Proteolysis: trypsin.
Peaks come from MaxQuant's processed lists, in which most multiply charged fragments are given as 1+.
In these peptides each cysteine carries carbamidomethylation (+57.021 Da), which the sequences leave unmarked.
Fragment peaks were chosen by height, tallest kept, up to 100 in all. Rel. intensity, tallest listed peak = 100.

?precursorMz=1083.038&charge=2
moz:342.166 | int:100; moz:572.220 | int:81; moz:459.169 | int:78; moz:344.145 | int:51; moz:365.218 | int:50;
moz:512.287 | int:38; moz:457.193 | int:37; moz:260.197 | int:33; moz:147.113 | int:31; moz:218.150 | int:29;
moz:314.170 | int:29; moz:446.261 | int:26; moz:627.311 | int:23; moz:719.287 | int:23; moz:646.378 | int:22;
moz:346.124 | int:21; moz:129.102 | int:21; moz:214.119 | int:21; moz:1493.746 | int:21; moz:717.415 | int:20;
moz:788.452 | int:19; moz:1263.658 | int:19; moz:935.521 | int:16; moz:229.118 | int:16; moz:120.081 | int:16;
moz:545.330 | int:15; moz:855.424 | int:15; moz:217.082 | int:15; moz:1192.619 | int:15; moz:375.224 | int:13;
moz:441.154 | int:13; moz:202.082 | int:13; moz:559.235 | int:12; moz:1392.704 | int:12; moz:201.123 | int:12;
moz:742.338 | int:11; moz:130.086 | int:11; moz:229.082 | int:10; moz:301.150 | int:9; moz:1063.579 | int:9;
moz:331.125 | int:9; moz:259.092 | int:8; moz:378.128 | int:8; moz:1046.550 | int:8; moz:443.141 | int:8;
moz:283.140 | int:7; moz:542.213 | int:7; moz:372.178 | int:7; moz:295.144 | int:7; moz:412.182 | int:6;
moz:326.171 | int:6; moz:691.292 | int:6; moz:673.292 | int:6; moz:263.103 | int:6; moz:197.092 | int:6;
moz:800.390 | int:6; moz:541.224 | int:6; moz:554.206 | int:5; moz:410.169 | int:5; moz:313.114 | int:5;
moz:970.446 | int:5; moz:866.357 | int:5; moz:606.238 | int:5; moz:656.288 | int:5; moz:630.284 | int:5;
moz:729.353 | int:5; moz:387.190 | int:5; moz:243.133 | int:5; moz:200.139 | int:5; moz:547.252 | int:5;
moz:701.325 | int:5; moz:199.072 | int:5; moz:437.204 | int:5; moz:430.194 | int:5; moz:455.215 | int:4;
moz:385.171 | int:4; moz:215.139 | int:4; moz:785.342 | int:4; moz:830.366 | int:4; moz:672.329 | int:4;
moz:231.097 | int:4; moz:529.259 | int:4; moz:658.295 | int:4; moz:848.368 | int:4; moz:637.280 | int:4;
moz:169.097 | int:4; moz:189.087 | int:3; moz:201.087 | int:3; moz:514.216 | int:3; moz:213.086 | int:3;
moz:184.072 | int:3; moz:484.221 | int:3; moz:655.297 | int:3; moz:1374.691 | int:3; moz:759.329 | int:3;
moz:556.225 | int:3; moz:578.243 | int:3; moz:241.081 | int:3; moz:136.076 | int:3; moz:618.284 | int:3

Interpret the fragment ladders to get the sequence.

From precursor m/z 1083.038 and charge 2+, the neutral mass comes to 2164.061 Da.

From the C-terminus, the y series, with water plus one proton (19.018) as its origin:
y1 147.113: +128.095 = K
y2 260.197: +113.084 = L/I
y3 375.224: +115.027 = D
y4 446.261: +71.037 = A
y5 545.330: +99.069 = V
y6 646.378: +101.048 = T
y7 717.415: +71.037 = A
y8 788.452: +71.037 = A
y9 935.521: +147.069 = F
y10 1063.579: +128.058 = Q
y11 1192.619: +129.040 = E
y12 1263.658: +71.039 = A
y13 1392.704: +129.046 = E
y14 1493.746: +101.042 = T
From the end of the y ladder to the whole peptide (MH+): 671.32 = a gap, not read here

Take a proton (1.007) as the start and read the b series from the N-terminus:
b2 214.119: +213.112 = tentatively G + R, or N + V, order unknown
b3 301.150: +87.031 = S
b4 430.194: +129.044 = E
b5 559.235: +129.041 = E

Given the precursor mass, the b ion at 559.235 and the y ion at 1493.746 break bonds that are 113.09 apart: L/I

What the steps support is <213.112>SEELTEAEQFAATVADLK; they leave the rest open. Mass does not tell L from I, so L stands for either.

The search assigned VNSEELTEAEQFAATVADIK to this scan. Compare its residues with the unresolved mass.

VN weighs 213.111, for the gap of 213.112.
Its calculated mass is 2164.054 Da, and the precursor gives 2164.061.

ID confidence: 0.99
Fragment matches: 260.197 y2, 147.113 y1, 446.261 y4, 646.378 y6, 346.124 internal SEE, 129.102 y1-H2O, 214.119 b2, 1493.746 y14, 717.415 y7, 788.452 y8, 1263.658 y12, 935.521 y9, 120.081 immonium F, 545.330 y5, 1192.619 y11, 375.224 y3, 559.235 b5, 1392.704 y13, 130.086 y1-NH3, 301.150 b3, 1063.579 y10, 331.125 internal NSE, 1046.550 y10-NH3, 283.140 b3-H2O, 542.213 b5-NH3, 372.178 internal EEL, 412.182 b4-H2O, 197.092 b2-NH3, 541.224 b5-H2O, 313.114 internal NSE-H2O, 387.190 internal TVAD, 430.194 b4, 655.297 b6-NH3, 1374.691 y13-H2O